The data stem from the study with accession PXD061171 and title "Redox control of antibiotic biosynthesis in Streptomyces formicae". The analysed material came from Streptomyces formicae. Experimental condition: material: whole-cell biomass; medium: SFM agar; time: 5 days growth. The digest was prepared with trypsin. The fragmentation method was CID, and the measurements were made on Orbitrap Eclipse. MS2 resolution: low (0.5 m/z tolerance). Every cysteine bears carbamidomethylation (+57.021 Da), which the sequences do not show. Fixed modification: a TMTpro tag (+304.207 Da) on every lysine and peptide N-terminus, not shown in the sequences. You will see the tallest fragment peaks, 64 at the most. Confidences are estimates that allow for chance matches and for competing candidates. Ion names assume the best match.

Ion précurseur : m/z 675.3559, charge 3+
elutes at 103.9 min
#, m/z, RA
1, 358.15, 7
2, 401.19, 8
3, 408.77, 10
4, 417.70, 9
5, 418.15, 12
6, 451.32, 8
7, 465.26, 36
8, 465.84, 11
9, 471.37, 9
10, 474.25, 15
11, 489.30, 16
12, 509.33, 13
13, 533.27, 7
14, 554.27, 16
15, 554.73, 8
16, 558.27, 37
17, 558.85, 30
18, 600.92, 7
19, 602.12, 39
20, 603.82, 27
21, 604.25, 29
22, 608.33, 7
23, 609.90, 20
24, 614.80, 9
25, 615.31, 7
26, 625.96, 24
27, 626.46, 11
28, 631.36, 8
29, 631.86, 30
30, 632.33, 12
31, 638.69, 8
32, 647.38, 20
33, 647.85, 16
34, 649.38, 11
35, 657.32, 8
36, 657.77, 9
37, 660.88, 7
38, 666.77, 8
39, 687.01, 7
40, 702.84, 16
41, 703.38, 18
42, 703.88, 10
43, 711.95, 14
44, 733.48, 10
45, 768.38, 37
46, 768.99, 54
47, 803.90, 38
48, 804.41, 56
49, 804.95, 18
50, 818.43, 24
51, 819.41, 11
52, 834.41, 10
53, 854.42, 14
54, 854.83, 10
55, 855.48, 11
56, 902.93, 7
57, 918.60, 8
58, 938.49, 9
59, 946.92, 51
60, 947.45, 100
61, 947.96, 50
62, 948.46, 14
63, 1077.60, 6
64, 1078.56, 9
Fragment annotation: 418.15 [y4]; 489.30 [y5]; 602.12 [y6]; 818.43 [y8]; 1077.60 [y10]; 733.48 [b4]; 834.41 [b5]; 603.82 [b8(2+)]; 647.38 [b9(2+)]; 711.95 [b10(2+)]; 768.38 [b11(2+)]; 804.41 [b12(2+)]; 854.42 [b13(2+)]; 946.92 [b15(2+)]; 401.19 [y4-NH3]; 819.41 [y8 isotope]
Best hit: ADEITLCVSELATNAL [high, 90%]
Modifications: only the fixed ones
Calculated monoisotopic mass: 2023.0468 Da
Error: -0.5 ppm
Backbone bonds with an ion: 10 of 15
Cleavage: one end was not made by the enzyme